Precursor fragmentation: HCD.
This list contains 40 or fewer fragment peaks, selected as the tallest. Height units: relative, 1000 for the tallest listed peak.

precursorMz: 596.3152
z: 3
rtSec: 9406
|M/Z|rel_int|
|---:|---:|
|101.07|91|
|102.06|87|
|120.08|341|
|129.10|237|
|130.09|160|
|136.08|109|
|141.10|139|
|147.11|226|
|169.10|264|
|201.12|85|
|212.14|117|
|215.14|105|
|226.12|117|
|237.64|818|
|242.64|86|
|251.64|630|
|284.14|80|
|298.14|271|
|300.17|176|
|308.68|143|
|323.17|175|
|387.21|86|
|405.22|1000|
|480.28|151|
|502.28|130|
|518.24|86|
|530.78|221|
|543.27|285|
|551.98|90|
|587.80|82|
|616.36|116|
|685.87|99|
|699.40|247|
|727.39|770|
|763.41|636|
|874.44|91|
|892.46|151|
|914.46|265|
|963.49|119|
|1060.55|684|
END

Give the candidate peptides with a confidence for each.
RFTPPQPAEPWSFVK (0.99)

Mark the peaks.
- 101.07: imm Q
- 102.06: imm E
- 120.08: imm F
- 129.10: y1-18
- 130.09: y1-17
- 141.10: internal PA-28
- 147.11: y1
- 169.10: internal PA
- 226.12: internal PQ
- 242.64: b4-18(2+)
- 251.64: b4(2+)
- 284.14: internal PW
- 298.14: internal PAE
- 300.17: b5(2+)
- 323.17: internal PPQ
- 387.21: b3-18
- 405.22: b3
- 480.28: y4
- 502.28: b4
- 518.24: internal PWSF
- 530.78: y9(2+)
- 699.40: a6
- 727.39: b6
- 763.41: y6
- 874.44: y7-18
- 892.46: y7
- 963.49: y8
- 1060.55: y9

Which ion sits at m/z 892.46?
Ion: y7. m/z: 892.46. Corresponds to the last 7 residues (EPWSFVK), charge 1+.